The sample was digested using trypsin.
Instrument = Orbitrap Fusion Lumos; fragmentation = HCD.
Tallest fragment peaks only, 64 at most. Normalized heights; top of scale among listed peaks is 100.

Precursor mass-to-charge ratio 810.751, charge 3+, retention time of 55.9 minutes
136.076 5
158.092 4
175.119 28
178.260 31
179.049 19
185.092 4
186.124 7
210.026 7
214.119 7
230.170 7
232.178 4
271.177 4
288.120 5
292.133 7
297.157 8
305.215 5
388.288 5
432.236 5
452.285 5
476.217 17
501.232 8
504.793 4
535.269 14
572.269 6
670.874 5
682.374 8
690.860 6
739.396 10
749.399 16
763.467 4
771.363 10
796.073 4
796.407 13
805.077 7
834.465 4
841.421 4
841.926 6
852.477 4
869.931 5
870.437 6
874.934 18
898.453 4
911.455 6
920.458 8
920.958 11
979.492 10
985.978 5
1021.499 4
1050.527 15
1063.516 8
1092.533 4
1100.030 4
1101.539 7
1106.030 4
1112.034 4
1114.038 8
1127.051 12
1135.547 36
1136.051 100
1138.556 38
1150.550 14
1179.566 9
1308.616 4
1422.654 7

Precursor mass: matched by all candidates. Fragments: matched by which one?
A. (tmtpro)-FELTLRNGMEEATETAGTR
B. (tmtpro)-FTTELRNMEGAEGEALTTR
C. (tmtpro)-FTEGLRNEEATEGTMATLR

(tmtpro)-FTEGLRNEEATEGTMATLR (C).

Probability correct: 99%
Ions assigned:
- y1, 175.119
- y16++, 874.934
- y7, 749.399
- y10, 1050.527
- b14++ isotope, 920.958
- b4, 739.396
- y9, 979.492
- y11, 1179.566
- b3, 682.374
- b17-NH3++, 1063.516
- b14++, 920.458
- prec-NH3+++, 805.077
- y13, 1422.654
- y3-H2O++, 186.124
- b9++, 690.860
- b12++ isotope, 841.926
- b14-H2O++, 911.455
- b13++ isotope, 870.437
- intact tag, 305.215
- internal TEG, 288.120
- b15++, 985.978
- b1, 452.285
- b13++, 869.931
- b5-H2O, 834.465
- b5, 852.477
- y12, 1308.616
- b12++, 841.421
- b16++, 1021.499
- b6++, 504.793
- y2-NH3, 271.177
- y1-NH3, 158.092